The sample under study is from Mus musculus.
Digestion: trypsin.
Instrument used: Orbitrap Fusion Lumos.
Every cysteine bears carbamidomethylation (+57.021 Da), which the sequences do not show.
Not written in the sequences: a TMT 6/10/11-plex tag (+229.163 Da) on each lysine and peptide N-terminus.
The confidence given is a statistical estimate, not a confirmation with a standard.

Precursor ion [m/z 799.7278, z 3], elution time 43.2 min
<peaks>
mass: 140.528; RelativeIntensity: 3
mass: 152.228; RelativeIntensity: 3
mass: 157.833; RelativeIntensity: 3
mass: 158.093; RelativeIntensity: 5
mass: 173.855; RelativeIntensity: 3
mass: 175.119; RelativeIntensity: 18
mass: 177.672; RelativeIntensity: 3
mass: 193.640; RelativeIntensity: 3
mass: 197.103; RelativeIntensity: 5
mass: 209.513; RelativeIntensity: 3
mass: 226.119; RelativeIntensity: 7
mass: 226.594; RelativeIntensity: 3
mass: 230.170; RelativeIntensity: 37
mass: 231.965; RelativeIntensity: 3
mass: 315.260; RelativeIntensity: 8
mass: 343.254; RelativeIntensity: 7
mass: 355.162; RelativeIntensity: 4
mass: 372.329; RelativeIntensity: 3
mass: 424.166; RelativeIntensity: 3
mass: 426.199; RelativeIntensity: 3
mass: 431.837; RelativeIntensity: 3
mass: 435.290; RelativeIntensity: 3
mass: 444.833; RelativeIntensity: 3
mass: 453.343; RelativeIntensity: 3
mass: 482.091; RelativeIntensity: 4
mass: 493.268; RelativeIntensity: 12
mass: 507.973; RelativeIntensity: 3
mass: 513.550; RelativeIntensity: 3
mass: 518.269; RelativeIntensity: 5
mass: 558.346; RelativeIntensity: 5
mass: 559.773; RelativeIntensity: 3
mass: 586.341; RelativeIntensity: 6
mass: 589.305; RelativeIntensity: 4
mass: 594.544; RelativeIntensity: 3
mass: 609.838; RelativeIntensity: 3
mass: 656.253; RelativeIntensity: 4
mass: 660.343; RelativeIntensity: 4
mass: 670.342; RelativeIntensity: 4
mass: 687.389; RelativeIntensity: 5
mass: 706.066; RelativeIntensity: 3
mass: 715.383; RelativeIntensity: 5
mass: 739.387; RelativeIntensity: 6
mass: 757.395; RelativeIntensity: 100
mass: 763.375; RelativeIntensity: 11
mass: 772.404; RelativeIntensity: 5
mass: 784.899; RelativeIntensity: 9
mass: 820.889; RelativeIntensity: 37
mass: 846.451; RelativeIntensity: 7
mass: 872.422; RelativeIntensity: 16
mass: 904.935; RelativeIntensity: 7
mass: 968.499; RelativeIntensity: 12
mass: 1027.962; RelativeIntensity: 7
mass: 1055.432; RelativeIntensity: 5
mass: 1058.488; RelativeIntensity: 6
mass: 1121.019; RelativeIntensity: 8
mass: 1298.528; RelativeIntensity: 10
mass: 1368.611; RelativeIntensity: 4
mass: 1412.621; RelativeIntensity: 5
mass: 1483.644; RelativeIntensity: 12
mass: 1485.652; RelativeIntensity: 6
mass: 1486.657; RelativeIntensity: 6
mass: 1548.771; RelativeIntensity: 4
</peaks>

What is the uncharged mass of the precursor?
Multiplying (m/z − 1.00728) by 3 gives a neutral mass of 2396.162 Da.

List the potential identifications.
IGGEEGGRPQEADDPAAGSQAR
Conf.: very strong, 99%

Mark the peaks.
y1-NH3 at 158.09, y1 at 175.12, internal PQ at 226.12, whole tag at 230.17, a1 at 315.26, b1 at 343.25, internal PQE at 355.16, internal PQEA at 426.20, b8^2+ at 493.27, y5 at 518.27, a4 at 558.35, b4 at 586.34, y6 at 589.31, internal PQEADD at 656.25, y7 at 660.34, b11^2+ at 670.34, a5 at 687.39, b5 at 715.38, y8-H2O at 739.39, y8 at 757.40, b13^2+ at 763.38, b6 at 772.40, b14^2+ at 820.89, y9 at 872.42, b16^2+ at 904.94, b8-NH3 at 968.50, y21^2+ at 1027.96, y11 at 1058.49

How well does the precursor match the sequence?
With a calculated m/z of 799.7246, the error comes to +4.0 ppm.